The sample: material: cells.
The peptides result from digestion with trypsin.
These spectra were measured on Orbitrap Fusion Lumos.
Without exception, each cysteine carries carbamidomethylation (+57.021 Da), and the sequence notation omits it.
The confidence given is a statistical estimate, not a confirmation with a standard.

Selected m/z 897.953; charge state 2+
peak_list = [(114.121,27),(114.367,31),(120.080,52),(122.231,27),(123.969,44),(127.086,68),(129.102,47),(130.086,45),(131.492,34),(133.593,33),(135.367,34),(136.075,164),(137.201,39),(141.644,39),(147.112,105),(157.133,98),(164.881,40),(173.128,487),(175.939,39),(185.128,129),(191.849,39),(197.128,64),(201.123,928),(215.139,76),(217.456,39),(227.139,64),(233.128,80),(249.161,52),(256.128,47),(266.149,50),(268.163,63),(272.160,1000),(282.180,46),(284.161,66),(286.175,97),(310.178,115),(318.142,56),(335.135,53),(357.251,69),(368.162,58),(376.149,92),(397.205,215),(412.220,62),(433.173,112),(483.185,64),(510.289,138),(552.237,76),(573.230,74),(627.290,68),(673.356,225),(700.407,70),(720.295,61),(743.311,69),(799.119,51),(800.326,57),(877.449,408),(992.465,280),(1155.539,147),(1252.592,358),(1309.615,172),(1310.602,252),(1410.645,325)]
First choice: SLALTGPYDGFYLSYK 0.99
Mods: none; Elemental formula: C86H123N17O25; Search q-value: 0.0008
What each peak is:
120.080 imm. F
129.102 y1-H2O
130.086 y1-NH3
136.075 imm. Y
147.112 y1
157.133 LA-CO internal
173.128 a2
185.128 LA internal
197.128 LT-H2O internal
201.123 b2
215.139 LT internal
256.128 TGP internal
268.163 ALT-H2O internal
272.160 b3
286.175 ALT internal
310.178 y2
318.142 GPY internal
368.162 GFY internal
376.149 PYD internal
397.205 y3
433.173 GPYD internal
483.185 YDGF internal
510.289 y4
673.356 y5
877.449 y7
992.465 y8
1155.539 y9
1252.592 y10
1309.615 y11
1410.645 y12